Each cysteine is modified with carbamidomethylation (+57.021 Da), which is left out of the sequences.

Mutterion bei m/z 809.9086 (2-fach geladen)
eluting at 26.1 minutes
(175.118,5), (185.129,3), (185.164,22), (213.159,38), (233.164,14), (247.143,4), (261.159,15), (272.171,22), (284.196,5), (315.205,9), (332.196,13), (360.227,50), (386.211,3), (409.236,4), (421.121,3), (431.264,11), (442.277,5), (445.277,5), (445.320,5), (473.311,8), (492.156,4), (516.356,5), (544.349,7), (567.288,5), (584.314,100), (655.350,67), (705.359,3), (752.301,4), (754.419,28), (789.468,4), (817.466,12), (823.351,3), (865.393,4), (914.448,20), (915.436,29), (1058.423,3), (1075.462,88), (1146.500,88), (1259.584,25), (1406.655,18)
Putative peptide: LVFLACCVAPTN[Deamidated]PR
Estimated confidence: 99%
Calculated monoisotopic mass: 1617.8007 Da; Mass error: +1.2 ppm; Share of listed intensity explained: 62%; Cleavages seen: 7 of 13; Species: Homo sapiens; Observed mass: 1617.803 Da
Fragment assignments: y1 175.12 | int LA 185.13 | a2 185.16 | b2 213.16 | int FL-CO 233.16 | int VF 247.14 | int FL 261.16 | y2 272.17 | int FLA 332.20 | b3 360.23 | int VFLA 431.26 | b4 473.31 | a5 516.36 | b5 544.35 | y5-H2O 567.29 | y8 915.44 | y9 1075.46 | y10 1146.50 | y11 1259.58 | y12 1406.66

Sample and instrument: This sample is of Homo sapiens origin. Conditions of this sample: run type: fraction series; strain: Jurkat; material: cell lysate; extract: ubiquitinated peptides (COFRADIC enrichment); method: Q Exactive. Protease: trypsin. Fragmentation technique: HCD.